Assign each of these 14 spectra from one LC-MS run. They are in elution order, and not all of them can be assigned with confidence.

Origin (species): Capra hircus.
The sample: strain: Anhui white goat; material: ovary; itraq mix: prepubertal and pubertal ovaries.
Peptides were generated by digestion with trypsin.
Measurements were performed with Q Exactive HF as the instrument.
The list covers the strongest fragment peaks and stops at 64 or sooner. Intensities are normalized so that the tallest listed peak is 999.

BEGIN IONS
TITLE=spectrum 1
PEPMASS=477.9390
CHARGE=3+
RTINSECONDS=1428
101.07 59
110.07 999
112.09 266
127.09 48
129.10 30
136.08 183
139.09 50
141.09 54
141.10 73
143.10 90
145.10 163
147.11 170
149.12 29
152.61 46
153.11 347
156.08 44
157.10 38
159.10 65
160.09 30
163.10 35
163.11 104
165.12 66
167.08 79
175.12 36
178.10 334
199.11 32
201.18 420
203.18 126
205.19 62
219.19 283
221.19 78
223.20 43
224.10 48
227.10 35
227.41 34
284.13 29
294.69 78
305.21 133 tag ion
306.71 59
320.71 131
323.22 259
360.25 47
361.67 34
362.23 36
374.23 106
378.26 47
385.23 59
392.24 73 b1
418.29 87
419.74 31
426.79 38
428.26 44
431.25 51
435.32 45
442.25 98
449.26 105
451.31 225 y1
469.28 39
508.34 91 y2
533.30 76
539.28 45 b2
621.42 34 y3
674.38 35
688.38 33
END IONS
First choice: [+304.2054]-SM[+15.9949]NSALGK[+304.2054], highly likely, 90%
Molecular formula: C46[13C]14H106N16[15N]2O19S; Monoisotopic mass: 1430.8013 Da; Residues whose order the peaks leave open: N3-A5

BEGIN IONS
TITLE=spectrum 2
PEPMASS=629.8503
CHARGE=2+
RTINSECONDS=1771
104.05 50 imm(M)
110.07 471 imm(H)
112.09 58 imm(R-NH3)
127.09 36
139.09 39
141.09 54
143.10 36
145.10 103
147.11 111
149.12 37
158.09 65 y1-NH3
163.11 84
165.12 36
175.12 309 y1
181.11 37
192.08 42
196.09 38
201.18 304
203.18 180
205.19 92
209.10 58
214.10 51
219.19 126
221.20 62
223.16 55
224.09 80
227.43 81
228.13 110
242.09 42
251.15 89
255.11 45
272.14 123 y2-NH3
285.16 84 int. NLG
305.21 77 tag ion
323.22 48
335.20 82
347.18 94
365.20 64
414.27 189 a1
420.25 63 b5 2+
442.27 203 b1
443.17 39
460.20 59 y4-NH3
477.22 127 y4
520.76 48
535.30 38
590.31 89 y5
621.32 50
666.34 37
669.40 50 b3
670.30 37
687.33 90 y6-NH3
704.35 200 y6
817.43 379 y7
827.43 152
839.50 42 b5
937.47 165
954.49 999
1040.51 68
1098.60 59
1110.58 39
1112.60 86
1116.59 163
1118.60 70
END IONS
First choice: [+304.2054]-HLNLGMNR, almost certain, 99%
Molecular formula: C46[13C]7H91N18[15N]O14S; Monoisotopic mass: 1257.6919 Da; Residues whose order the peaks leave open: M6-N7

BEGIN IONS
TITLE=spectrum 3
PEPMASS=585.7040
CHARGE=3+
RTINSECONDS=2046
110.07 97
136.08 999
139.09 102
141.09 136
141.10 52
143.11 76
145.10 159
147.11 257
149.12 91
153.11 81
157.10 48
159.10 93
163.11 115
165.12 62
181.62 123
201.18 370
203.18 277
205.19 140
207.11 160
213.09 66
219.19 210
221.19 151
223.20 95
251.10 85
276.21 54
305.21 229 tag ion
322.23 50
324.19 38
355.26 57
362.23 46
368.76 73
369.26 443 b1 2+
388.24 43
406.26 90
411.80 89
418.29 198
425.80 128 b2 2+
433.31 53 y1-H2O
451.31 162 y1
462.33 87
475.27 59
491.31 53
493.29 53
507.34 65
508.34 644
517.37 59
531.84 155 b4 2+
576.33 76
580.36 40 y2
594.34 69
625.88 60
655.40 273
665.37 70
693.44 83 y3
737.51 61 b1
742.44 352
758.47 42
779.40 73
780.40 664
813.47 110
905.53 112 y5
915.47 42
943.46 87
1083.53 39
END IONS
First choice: [+304.2054]-K[+304.2054]LPDLEK[+304.2054], highly likely, 90%
Molecular formula: C59[13C]21H139N18[15N]3O21; Monoisotopic mass: 1754.1070 Da; Residues whose order the peaks leave open: P3-D4

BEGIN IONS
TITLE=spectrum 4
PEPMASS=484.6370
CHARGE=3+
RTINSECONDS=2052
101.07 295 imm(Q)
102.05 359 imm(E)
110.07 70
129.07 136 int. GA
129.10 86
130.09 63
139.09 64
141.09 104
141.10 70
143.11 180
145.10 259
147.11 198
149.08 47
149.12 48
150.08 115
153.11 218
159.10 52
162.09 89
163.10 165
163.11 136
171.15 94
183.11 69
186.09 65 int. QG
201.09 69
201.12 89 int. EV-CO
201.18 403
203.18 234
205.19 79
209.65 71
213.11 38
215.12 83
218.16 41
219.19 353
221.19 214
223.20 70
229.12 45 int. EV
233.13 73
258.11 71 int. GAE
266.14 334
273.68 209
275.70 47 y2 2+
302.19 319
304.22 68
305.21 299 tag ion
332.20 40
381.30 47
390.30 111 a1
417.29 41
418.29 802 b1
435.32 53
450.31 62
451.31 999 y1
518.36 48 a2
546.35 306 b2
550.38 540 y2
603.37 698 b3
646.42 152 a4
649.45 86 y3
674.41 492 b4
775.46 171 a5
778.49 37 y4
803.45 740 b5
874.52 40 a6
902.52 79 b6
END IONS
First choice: [+304.2054]-LQGAEVVK[+304.2054], almost certain, 99%
Molecular formula: C51[13C]14H114N16[15N]2O18; Monoisotopic mass: 1450.8969 Da; Species: Capra hircus; Residues whose order the peaks leave open: none

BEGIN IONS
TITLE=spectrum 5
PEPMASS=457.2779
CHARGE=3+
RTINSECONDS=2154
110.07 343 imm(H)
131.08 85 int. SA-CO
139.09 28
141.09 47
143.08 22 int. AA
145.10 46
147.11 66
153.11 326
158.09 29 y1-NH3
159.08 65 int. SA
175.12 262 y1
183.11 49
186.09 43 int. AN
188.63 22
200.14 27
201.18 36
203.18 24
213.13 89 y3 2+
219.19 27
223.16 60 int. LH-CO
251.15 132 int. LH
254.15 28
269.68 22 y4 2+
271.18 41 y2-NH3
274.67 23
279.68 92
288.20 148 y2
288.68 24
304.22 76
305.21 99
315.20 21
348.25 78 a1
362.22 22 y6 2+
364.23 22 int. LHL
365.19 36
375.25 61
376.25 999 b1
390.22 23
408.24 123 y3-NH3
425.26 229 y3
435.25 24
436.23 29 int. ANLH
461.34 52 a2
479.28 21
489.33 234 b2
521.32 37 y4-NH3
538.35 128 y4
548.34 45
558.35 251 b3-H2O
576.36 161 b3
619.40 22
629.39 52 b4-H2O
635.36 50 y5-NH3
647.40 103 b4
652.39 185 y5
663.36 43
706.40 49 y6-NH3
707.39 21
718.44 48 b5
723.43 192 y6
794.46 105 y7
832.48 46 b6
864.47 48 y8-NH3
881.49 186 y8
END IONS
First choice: [+304.2054]-AISAANLHLR, almost certain, 99%
Molecular formula: C53[13C]7H104N19[15N]O16; Monoisotopic mass: 1368.8144 Da; Residues whose order the peaks leave open: none

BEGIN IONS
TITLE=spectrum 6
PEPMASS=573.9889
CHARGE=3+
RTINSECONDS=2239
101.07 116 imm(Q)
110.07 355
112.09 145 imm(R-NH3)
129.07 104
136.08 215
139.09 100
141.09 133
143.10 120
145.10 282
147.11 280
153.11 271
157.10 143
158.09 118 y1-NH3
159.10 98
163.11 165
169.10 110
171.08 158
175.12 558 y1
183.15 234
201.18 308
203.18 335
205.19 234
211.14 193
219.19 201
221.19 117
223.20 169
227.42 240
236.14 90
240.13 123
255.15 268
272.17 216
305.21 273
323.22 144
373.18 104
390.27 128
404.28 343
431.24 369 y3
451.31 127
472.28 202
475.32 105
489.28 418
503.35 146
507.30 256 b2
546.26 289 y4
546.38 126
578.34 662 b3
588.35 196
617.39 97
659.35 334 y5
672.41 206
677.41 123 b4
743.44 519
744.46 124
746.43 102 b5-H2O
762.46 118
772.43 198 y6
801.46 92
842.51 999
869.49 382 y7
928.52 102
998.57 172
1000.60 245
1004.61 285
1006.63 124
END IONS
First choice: [+304.2054]-TTAVSSPLLDQQR, almost certain, 99%
Molecular formula: C66[13C]7H126N21[15N]O25; Monoisotopic mass: 1718.9470 Da; Residues whose order the peaks leave open: T1-T2

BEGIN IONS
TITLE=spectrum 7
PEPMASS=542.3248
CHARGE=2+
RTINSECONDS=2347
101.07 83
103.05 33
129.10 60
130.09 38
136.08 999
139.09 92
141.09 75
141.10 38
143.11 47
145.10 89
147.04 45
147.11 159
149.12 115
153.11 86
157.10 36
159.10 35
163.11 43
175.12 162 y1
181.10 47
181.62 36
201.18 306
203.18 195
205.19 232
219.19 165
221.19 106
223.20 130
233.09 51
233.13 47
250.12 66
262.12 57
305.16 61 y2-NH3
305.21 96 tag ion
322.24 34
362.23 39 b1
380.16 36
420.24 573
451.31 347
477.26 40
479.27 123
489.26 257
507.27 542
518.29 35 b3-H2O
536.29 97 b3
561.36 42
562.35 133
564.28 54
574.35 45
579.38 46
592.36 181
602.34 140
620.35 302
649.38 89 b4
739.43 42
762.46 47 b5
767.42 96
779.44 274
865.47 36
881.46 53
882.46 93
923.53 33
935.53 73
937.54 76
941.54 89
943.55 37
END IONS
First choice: [+304.2054]-GSSLLFR, more likely than not, 80%; else [+304.2054]-GSSLIFR, less likely, 5%

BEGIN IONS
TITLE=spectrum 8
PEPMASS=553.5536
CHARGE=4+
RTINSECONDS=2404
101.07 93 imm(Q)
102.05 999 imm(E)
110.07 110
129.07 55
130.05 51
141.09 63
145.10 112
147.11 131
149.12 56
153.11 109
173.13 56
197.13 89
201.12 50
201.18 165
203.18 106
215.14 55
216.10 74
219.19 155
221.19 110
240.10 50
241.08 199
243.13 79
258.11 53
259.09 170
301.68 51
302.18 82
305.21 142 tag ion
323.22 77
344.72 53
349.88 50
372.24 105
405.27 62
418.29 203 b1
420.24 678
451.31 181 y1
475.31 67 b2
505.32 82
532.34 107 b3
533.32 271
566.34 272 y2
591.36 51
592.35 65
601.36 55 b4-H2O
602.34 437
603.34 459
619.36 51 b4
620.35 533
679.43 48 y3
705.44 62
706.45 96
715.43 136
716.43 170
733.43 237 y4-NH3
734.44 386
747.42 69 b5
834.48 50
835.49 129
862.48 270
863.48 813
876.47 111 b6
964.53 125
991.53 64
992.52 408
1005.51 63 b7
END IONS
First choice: [+304.2054]-LGGSQEEQITNAIDK[+304.2054], highly likely, 90%
Molecular formula: C80[13C]14H159N25[15N]2O33; Monoisotopic mass: 2210.2004 Da; Residues whose order the peaks leave open: Q8-A12

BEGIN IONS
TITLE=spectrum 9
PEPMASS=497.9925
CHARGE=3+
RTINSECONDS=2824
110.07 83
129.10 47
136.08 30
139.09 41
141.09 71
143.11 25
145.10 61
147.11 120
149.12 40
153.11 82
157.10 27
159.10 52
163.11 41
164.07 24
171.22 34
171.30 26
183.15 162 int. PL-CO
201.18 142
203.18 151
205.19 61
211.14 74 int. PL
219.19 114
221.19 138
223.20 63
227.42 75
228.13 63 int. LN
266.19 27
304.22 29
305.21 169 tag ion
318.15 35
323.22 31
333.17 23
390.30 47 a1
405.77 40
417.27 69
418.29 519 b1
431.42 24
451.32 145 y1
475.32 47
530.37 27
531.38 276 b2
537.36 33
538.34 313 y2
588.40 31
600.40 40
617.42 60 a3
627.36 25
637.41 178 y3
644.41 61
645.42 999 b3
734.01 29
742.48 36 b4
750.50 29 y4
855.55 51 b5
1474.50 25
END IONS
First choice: [+304.2054]-LLNPLVSK[+304.2054], about even, 50%; else [+304.2054]-ILNPLVSK[+304.2054], about even, 50%

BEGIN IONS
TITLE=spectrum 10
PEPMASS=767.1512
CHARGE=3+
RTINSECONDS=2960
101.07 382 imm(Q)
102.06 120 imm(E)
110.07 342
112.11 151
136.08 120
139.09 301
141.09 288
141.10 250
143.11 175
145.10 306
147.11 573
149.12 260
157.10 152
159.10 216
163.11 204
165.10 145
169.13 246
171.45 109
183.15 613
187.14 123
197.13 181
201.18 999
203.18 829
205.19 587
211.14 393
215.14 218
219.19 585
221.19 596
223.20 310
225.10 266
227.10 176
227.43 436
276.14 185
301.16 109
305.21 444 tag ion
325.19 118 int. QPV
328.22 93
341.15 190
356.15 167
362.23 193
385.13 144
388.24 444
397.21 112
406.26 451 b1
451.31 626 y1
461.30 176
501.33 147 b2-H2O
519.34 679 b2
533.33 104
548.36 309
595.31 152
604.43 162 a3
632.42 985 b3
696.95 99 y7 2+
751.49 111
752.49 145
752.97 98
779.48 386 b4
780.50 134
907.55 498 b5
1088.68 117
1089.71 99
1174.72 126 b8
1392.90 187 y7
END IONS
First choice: [+304.2054]-TLLFQPVAELK[+304.2054]K[+304.2054], almost certain, 99%
Molecular formula: C87[13C]21H183N24[15N]3O26; Monoisotopic mass: 2298.4443 Da; Residues whose order the peaks leave open: P6-A8, E9-K11

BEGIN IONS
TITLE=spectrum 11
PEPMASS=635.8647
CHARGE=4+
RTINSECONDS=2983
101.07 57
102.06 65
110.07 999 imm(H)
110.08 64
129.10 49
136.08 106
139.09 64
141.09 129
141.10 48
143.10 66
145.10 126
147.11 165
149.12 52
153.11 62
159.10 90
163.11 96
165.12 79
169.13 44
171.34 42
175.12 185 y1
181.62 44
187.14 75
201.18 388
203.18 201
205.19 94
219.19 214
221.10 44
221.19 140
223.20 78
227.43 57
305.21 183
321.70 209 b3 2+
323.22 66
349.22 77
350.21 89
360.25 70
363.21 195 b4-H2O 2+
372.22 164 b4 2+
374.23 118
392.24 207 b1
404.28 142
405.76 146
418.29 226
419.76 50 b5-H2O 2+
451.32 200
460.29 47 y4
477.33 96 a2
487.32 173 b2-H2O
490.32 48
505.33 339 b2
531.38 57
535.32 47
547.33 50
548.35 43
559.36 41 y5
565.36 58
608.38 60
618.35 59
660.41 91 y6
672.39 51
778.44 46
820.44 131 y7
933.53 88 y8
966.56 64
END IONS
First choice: [+304.2054]-SLHTLFGDK[+304.2054]LC[+57.0215]TVATLR, almost certain, 99%
Molecular formula: C99[13C]14H190N30[15N]2O31S; Monoisotopic mass: 2539.4406 Da; Species: Homo sapiens; Residues whose order the peaks leave open: L5-K9, A14-L16

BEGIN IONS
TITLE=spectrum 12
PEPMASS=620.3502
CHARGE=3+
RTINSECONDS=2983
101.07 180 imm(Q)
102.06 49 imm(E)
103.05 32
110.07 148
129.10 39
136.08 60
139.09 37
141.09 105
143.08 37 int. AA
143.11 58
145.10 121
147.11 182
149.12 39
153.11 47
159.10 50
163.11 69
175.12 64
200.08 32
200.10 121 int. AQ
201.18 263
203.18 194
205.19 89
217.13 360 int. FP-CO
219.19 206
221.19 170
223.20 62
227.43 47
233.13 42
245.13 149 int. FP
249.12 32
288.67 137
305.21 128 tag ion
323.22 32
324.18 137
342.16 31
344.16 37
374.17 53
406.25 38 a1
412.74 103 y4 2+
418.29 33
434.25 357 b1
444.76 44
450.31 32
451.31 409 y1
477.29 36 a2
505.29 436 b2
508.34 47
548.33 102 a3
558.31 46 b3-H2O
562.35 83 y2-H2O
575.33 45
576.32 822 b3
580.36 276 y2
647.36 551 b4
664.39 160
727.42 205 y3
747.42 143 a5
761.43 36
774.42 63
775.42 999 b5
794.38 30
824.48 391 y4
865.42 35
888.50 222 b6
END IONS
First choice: [+304.2054]-EAAAQLFPFEK[+304.2054], almost certain, 99%
Molecular formula: C73[13C]14H135N19[15N]2O23; Monoisotopic mass: 1858.0450 Da; Residues whose order the peaks leave open: none

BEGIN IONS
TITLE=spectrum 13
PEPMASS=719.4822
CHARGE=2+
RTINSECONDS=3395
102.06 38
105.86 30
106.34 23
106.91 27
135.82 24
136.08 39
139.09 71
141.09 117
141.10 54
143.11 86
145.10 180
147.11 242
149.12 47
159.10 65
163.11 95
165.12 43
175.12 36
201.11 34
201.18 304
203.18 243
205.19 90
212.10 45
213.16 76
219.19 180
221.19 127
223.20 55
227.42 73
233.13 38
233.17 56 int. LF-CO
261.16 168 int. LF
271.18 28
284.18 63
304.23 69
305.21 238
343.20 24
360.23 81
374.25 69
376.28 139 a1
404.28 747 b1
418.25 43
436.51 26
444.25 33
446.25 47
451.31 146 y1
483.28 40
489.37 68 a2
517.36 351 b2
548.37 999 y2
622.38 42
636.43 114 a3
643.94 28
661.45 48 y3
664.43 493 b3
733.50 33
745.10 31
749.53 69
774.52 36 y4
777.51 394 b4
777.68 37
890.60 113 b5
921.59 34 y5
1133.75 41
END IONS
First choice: [+304.2054]-VLFLIPK[+304.2054], about even, 50%; else [+304.2054]-VLFLLPK[+304.2054], about even, 50%

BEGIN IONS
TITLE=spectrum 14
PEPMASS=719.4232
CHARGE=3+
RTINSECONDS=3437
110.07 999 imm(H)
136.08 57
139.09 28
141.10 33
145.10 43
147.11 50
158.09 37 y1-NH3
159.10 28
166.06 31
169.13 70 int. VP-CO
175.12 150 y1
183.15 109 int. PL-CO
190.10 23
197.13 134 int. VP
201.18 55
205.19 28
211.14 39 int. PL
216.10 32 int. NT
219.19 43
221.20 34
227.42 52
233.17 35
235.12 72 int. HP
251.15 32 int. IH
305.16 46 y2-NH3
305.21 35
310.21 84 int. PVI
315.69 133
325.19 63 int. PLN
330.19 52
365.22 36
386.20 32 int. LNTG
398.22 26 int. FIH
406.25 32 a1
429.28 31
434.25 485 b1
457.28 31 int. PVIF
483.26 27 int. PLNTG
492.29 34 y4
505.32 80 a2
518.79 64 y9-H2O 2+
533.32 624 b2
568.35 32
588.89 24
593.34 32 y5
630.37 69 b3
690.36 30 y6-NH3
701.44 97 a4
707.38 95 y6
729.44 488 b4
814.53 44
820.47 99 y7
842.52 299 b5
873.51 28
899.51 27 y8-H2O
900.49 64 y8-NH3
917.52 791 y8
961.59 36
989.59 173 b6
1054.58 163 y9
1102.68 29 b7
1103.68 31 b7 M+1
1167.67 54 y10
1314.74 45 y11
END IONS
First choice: [+304.2054]-EVPVIFIHPLNTGLFR, almost certain, 99%
Molecular formula: C96[13C]7H162N25[15N]O24; Monoisotopic mass: 2155.2460 Da; Residues whose order the peaks leave open: G13-F15